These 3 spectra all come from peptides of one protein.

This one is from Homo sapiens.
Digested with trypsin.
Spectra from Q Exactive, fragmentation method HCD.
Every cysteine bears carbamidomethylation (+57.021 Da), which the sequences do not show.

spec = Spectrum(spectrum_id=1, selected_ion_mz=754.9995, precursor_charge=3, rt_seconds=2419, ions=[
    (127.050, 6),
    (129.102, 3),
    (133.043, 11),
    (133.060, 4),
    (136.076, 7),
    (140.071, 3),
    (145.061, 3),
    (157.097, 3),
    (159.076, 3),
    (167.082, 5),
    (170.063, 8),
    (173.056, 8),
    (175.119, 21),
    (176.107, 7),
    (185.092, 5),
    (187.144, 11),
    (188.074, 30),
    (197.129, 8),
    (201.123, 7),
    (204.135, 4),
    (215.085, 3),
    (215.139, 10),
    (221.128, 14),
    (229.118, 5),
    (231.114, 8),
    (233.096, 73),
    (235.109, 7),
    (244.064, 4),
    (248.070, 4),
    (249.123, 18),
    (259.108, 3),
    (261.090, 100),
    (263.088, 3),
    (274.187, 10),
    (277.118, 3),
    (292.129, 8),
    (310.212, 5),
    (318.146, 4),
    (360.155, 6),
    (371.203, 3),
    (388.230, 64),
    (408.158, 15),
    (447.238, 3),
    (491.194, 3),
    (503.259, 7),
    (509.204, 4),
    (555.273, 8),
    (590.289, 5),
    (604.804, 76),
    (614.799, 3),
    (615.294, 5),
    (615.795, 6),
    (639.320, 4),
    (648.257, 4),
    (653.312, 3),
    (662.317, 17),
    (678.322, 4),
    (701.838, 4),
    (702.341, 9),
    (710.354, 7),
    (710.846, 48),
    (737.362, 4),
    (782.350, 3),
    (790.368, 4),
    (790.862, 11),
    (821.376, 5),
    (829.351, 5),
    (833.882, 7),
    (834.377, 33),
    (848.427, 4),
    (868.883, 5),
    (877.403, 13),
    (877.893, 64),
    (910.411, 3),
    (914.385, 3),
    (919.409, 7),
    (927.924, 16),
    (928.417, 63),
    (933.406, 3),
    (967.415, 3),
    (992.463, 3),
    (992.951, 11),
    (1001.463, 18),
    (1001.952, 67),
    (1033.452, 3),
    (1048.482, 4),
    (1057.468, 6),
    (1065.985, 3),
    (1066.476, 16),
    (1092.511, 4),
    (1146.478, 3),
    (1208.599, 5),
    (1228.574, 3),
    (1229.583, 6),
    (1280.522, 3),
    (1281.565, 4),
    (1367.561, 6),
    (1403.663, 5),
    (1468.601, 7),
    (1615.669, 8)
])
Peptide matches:
- MEFTSSCPN(deam)VSERSFDNVR - firm
Peak annotations:
* 175.119 = y1
* 274.187 = y2
* 388.230 = y3
* 503.259 = y4
* 737.362 = y6
* 447.238 = y7++
* 555.273 = y9++
* 1208.599 = y10
* 604.804 = y10++
* 662.317 = y11++
* 710.846 = y12++
* 790.862 = y13++
* 834.377 = y14++
* 877.893 = y15++
* 928.417 = y16++
* 1001.952 = y17++
* 1066.476 = y18++
* 261.090 = b2
* 408.158 = b3
* 509.204 = b4
* 371.203 = y3-NH3
* 1092.511 = y9-NH3
* 653.312 = y11-H2O++
* 1403.663 = y12-NH3
* 701.838 = y12-H2O++
* 702.341 = y12-NH3++
* 782.350 = y13-NH3++
* 868.883 = y15-H2O++
* 919.409 = y16-H2O++
* 992.951 = y17-H2O++
* 1057.468 = y18-H2O++
* 491.194 = b4-H2O
* 233.096 = a2
* 221.128 = int FT-CO
* 231.114 = int FT-H2O
* 235.109 = int SF
* 248.070 = int SC
* 249.123 = int FT
* 259.108 = int EF-H2O
* 277.118 = int EF
* 133.043 = Imm-C(cam)

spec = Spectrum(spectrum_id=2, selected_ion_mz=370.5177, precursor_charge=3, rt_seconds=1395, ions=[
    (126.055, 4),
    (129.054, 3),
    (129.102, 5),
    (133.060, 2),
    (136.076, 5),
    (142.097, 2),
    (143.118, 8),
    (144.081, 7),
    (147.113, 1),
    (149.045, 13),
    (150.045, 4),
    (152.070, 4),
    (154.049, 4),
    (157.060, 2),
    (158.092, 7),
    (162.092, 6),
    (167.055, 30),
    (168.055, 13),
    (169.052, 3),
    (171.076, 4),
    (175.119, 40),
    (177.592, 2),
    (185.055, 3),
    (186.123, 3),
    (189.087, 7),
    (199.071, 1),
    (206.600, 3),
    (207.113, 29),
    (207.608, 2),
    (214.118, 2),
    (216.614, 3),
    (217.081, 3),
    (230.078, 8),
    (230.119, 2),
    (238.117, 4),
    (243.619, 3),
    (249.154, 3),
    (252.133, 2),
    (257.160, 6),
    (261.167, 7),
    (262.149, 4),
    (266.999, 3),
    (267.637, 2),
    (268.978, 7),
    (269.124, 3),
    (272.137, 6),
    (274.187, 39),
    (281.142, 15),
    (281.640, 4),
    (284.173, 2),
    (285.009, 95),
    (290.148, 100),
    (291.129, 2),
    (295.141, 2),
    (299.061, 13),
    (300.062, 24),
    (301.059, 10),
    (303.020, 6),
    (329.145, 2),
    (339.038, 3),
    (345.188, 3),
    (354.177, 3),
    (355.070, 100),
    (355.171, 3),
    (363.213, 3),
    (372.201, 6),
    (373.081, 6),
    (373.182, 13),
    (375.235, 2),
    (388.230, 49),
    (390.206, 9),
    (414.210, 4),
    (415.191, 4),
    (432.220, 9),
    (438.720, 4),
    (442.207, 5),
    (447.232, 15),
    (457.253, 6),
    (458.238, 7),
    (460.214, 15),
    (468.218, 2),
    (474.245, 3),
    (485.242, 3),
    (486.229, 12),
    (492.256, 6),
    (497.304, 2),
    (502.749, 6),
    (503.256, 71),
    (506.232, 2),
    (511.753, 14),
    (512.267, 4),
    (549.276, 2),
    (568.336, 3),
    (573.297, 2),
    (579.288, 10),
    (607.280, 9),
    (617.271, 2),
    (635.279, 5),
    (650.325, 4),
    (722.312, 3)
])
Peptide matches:
- SERSFDNVR - firm
Peak annotations:
* 175.119 = y1
* 274.187 = y2
* 388.230 = y3
* 503.256 = y4
* 252.133 = y4++
* 650.325 = y5
* 447.232 = y7++
* 511.753 = y8++
* 217.081 = b2
* 373.182 = b3
* 460.214 = b4
* 607.280 = b5
* 722.312 = b6
* 468.218 = b8++
* 158.092 = y1-NH3
* 257.160 = y2-NH3
* 485.242 = y4-H2O
* 486.229 = y4-NH3
* 243.619 = y4-NH3++
* 438.720 = y7-NH3++
* 502.749 = y8-H2O++
* 199.071 = b2-H2O
* 355.171 = b3-H2O
* 442.207 = b4-H2O
* 295.141 = b5-H2O++
* 189.087 = a2
* 345.188 = a3
* 432.220 = a4
* 579.288 = a5
* 329.145 = int DNV
* 506.232 = int RSFD

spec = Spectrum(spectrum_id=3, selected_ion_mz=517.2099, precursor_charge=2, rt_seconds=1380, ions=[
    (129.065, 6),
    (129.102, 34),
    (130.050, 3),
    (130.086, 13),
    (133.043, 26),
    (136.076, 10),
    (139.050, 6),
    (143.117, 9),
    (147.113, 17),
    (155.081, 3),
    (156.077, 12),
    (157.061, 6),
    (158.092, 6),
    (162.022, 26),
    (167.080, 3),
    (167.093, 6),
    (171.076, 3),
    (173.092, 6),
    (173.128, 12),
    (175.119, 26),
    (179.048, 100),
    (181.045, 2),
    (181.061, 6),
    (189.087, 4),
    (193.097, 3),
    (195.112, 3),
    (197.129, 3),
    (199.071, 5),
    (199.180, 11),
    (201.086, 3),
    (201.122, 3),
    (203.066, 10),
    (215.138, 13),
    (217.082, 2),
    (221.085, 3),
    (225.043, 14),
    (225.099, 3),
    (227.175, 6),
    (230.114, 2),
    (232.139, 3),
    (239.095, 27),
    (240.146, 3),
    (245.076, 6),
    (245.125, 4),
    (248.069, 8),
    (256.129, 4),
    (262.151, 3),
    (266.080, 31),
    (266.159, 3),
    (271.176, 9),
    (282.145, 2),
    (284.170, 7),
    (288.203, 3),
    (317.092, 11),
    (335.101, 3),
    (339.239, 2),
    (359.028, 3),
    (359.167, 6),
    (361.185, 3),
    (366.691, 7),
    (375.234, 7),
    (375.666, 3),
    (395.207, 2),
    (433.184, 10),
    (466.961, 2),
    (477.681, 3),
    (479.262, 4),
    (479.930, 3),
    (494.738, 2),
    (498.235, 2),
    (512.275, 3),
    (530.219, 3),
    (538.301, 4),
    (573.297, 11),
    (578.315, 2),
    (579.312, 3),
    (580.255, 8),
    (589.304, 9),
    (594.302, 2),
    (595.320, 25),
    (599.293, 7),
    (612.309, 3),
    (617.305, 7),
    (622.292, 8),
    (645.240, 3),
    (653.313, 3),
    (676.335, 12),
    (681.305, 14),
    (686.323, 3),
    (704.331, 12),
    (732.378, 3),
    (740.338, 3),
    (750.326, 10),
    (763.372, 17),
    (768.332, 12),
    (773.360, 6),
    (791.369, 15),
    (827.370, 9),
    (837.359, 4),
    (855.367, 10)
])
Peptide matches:
- RM(ox)EFTSSC - firm
Peak annotations:
* 179.048 = y1
* 266.080 = y2
* 433.184 = b3
* 580.255 = b4
* 681.305 = b5
* 768.332 = b6
* 855.367 = b7
* 248.069 = y2-H2O
* 335.101 = y3-H2O
* 240.146 = b2-CH4SO
* 617.305 = b5-CH4SO
* 704.331 = b6-CH4SO
* 750.326 = b6-H2O
* 375.666 = b6-H2O++
* 791.369 = b7-CH4SO
* 837.359 = b7-H2O
* 740.338 = a6
* 827.370 = a7
* 133.043 = Imm-C(cam)

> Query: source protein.
Beta-crystallin A3 (CRYBA1, P05813).

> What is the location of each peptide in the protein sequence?
RMEFTSSC (45-52), MEFTSSCPNVSERSFDNVR (46-64), SERSFDNVR (56-64).

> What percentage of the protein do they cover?
The sequence coverage is 20 of 215 residues, equal to 9%.